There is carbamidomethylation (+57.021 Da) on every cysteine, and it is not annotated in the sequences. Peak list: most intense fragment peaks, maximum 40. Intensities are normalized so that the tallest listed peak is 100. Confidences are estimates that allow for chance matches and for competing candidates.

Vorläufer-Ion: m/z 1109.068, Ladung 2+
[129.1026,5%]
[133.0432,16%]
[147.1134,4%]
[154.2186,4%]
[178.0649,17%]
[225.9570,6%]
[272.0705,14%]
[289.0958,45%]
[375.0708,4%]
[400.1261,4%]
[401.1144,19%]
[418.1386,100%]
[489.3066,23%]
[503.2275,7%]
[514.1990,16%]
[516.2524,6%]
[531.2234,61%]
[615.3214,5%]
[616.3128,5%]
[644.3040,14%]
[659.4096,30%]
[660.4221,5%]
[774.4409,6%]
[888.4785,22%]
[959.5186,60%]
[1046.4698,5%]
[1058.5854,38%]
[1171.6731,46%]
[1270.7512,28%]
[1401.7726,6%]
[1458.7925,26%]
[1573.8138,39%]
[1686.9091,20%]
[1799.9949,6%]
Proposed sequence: CQELIDGMVLVANDGISAAIK
Chance of being right: 0.99
Elemental formula: C94H161N25O32S2; From protein: Threonine dehydratase 2 biosynthetic, chloroplastic (TD2, P25306); Location: 336-356
Peak annotations: 147.1134 [y1+ +K]; 489.3066 [y5+]; 659.4096 [y7+ +GI]; 774.4409 [y8+ +D]; 888.4785 [y9+ +N]; 959.5186 [y10+ +A]; 1058.5854 [y11+ +V]; 1171.6731 [y12+ +L]; 1270.7512 [y13+ +V]; 1401.7726 [y14+ +M]; 1458.7925 [y15+ +G]; 1573.8138 [y16+ +D]; 1686.9091 [y17+ +I]; 1799.9949 [y18+ +L]; 289.0958 [b2+ +CQ]; 418.1386 [b3+ +E]; 531.2234 [b4+ +L]; 644.3040 [b5+ +I]; 1046.4698 [b9+]; 129.1026 [y1-H2O+]; 272.0705 [b2-NH3+]; 400.1261 [b3-H2O+]; 401.1144 [b3-NH3+]; 514.1990 [b4-NH3+]; 133.0432 [a1+]; 503.2275 [a4+]; 616.3128 [a5+]

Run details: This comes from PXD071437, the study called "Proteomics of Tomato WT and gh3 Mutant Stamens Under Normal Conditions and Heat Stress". The analysed material came from Solanum lycopersicum. Proteomes of tomato Micro-Tom wild type and gh3 mutant stamens are compared. Stamens from 10 mm buds were sampled under normal conditions and after 5 days of heat stress. The design tests genotype and heat effects. Experimental condition: strain: Micro-Tom; material: stamens from 10 mm floral buds. Proteins were proteolysed with trypsin. Instrument used: Q Exactive.